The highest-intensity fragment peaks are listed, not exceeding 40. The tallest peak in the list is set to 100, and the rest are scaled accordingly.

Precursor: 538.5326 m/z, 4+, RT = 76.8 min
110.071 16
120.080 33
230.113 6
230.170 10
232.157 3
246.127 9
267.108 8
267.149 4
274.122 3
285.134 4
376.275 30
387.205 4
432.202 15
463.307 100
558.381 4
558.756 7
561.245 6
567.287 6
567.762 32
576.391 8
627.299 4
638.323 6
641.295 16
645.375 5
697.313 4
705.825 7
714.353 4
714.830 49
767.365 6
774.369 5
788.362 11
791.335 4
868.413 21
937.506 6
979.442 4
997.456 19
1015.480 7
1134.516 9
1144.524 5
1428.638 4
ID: FFHETEAPRPTDFLSK[TMT6plex] [near certain]
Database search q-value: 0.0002; From protein: NADH dehydrogenase [ubiquinone] 1 alpha subcomplex subunit 6 (NDUFA6, A0ABI7ZHZ0); Location: 106-121; Species: Felis catus; Order not shown by the fragments: F1-H3, T5-E6, P8-D12
What each peak is: 376.275 (y1); 463.307 (y2); 232.157 (y2++); 576.391 (y3); 645.375 (y9++); 432.202 (b3); 561.245 (b4); 791.335 (b6); 714.830 (b12++); 788.362 (b13++); 558.381 (y3-H2O); 705.825 (b12-H2O++); 267.149 (a2); 267.108 (int HE); 285.134 (int FH); 567.287 (int PRPTD); 714.353 (int PRPTDF); 110.071 (H immonium); 120.080 (F immonium); 230.170 (tag ion)

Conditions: The sample was sourced from Felis catus. Sample details: material: kidney medulla. Protease used: trypsin. Spectra from Orbitrap Fusion Lumos.